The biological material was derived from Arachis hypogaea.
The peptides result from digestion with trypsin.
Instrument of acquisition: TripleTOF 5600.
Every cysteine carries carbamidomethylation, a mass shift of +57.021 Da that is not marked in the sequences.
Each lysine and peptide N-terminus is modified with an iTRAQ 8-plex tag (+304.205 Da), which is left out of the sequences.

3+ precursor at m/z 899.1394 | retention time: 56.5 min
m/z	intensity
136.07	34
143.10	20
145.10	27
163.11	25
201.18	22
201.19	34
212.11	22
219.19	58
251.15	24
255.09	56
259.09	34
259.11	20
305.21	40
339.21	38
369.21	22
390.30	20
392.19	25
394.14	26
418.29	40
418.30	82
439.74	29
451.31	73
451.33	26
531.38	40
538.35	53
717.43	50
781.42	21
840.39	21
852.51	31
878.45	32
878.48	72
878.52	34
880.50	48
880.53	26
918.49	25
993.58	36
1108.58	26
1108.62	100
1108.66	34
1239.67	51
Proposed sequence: ILGEYLDMFDASSAPNESK
Match confidence: confident, 99%
PTMs: only the fixed ones
Molecular formula: C105[13C]14H187N27[15N]2O39S
Matched intensity: 52%
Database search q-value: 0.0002
Neutral mass: 2694.396 Da
Order not shown by the fragments: G3-E4, F9-A14, N16-E17
Ions assigned: 136.07 = immonium Y, 305.21 = tag ion, 390.30 = a1, 418.30 = b1, 439.74 = y5++, 451.31 = y1, 531.38 = b2, 538.35 = y2, 717.43 = b4, 781.42 = y4, 852.51 = a5, 878.48 = y5, 880.50 = b5, 993.58 = b6, 1108.62 = b7, 1239.67 = b8